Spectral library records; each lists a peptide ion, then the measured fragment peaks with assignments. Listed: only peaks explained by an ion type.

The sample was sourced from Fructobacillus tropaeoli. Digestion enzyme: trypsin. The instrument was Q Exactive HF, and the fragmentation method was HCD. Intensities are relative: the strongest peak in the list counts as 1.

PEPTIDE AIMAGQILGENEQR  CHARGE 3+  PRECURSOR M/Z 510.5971
86.097 → 1.00 imm L/I
157.134 → 0.28 a2
732.326 → 0.11 y6
185.129 → 0.10 b2
104.053 → 0.09 imm M
84.045 → 0.08 imm E-18
101.071 → 0.07 imm Q
303.178 → 0.06 y2
175.119 → 0.06 y1
284.196 → 0.05 internal ILG
257.125 → 0.05 internal AGQ
388.164 → 0.05 internal MAGQ
102.056 → 0.04 imm E
546.263 → 0.04 y4
87.056 → 0.04 imm N
316.169 → 0.03 b3
572.288 → 0.03 b6
299.172 → 0.02 internal GQI
370.211 → 0.02 internal AGQI
260.108 → 0.02 internal MAG
387.208 → 0.02 b4
286.152 → 0.02 y2-17
432.223 → 0.01 y3
845.421 → 0.01 y7
444.232 → 0.01 b5
675.309 → 0.01 y5
158.093 → 0.01 y1-17
Chance of being right: 99%

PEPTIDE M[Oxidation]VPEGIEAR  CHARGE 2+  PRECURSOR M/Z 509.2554
219.116 → 1.00 a2
70.066 → 0.69 imm P
86.097 → 0.66 imm L/I
72.081 → 0.32 imm V
771.400 → 0.26 y7
545.305 → 0.17 y5
247.111 → 0.16 b2
246.156 → 0.14 y2
102.056 → 0.11 imm E
84.045 → 0.10 imm E-18
175.119 → 0.09 y1
674.348 → 0.07 y6
183.113 → 0.05 b2-64
471.253 → 0.03 y4-17
120.048 → 0.03 a1
Chance of being right: 99%

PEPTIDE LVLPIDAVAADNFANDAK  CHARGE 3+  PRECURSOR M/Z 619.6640
72.081 → 1.00 imm V
86.097 → 0.70 imm L/I
185.165 → 0.64 a2
213.160 → 0.61 b2
120.081 → 0.32 imm F
326.171 → 0.29 internal PID
397.208 → 0.27 internal PIDA
70.066 → 0.27 imm P
183.149 → 0.24 internal LP-28
518.256 → 0.22 y5
218.150 → 0.20 y2
211.144 → 0.14 internal LP
447.219 → 0.13 y4
147.113 → 0.10 y1
87.056 → 0.10 imm N
301.114 → 0.09 internal ADN
496.274 → 0.09 internal PIDAV
129.102 → 0.08 y1-18
230.077 → 0.08 internal DN
115.087 → 0.07 internal AA-28
143.082 → 0.07 internal AA
84.081 → 0.06 imm K-17
333.179 → 0.06 y3
722.441 → 0.05 b7
399.221 → 0.05 internal IDAV
326.239 → 0.05 b3
665.322 → 0.05 y6
88.040 → 0.05 imm D
187.071 → 0.05 internal DA
258.109 → 0.04 internal AAD
439.254 → 0.04 internal LPID
130.086 → 0.04 y1-17
448.184 → 0.04 internal ADNF
234.124 → 0.03 internal NF-28
300.155 → 0.03 internal IDA
159.076 → 0.03 internal DA-28
143.118 → 0.03 internal AV-28
286.139 → 0.03 internal DAV
171.113 → 0.03 internal AV
430.192 → 0.03 y4-17
357.176 → 0.03 internal DAVA
651.405 → 0.03 b6
372.152 → 0.03 internal AADN
779.365 → 0.03 y7
423.298 → 0.02 b4
377.144 → 0.02 internal DNF
324.226 → 0.02 internal LPI
894.397 → 0.02 y8
200.139 → 0.02 y2-18
186.087 → 0.02 internal AN
262.117 → 0.02 internal NF
201.123 → 0.02 y2-17
229.118 → 0.02 internal ID
242.149 → 0.02 internal AVA
310.212 → 0.01 internal VLP
694.450 → 0.01 a7
648.305 → 0.01 y6-17
501.222 → 0.01 y5-17
315.165 → 0.01 y3-18
Chance of being right: 99%

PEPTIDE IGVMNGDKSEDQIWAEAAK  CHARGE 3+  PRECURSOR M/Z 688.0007
86.097 → 1.00 imm L/I
72.081 → 0.59 imm V
171.113 → 0.19 b2
129.102 → 0.18 y1-18
200.139 → 0.18 y2-18
270.181 → 0.12 b3
675.345 → 0.12 y6
147.113 → 0.11 y1
159.091 → 0.11 imm W
289.187 → 0.10 y3
489.265 → 0.10 y5
104.053 → 0.09 imm M
218.150 → 0.09 y2
84.081 → 0.08 imm K-17
418.232 → 0.05 y4
130.086 → 0.05 y1-17
203.120 → 0.04 internal VM-28
143.118 → 0.04 a2
101.071 → 0.03 imm Q
244.093 → 0.03 internal DQ
84.045 → 0.03 imm E-18
258.122 → 0.03 internal WA
246.091 → 0.02 internal MN
272.123 → 0.02 internal AEA
387.167 → 0.02 internal WAE
458.203 → 0.02 internal WAEA
400.217 → 0.02 y4-18
418.137 → 0.02 internal MNGD
201.086 → 0.02 internal AE
287.096 → 0.02 internal NGD
288.139 → 0.01 internal GVM
88.039 → 0.01 imm D
343.163 → 0.01 internal AEAA
102.055 → 0.01 imm E
189.086 → 0.01 internal SE-28
231.116 → 0.01 internal VM
157.097 → 0.01 internal GV
301.150 → 0.01 internal GDK
172.071 → 0.01 internal NG
201.122 → 0.01 y2-17
217.082 → 0.01 internal SE
87.055 → 0.01 imm N
329.665 → 0.01 y6-17^2
515.261 → 0.01 b5
Chance of being right: 99%

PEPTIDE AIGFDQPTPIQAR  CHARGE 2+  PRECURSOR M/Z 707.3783
86.097 → 1.00 imm L/I
157.134 → 0.59 a2
782.451 → 0.39 y7
185.129 → 0.37 b2
242.150 → 0.24 b3
584.352 → 0.23 y5
120.081 → 0.21 imm F
177.102 → 0.19 internal GF-28
320.124 → 0.17 internal GFD
205.098 → 0.15 internal GF
244.094 → 0.13 internal DQ
101.071 → 0.13 imm Q
374.213 → 0.10 y3
175.119 → 0.10 y1
246.156 → 0.09 y2
84.045 → 0.07 imm Q-17
567.321 → 0.05 y5-17
685.396 → 0.05 y6
448.182 → 0.05 internal GFDQ
391.162 → 0.04 internal FDQ
433.208 → 0.04 internal IGFD
70.066 → 0.04 imm P
263.100 → 0.03 internal FD
171.114 → 0.03 internal IG
Chance of being right: 99%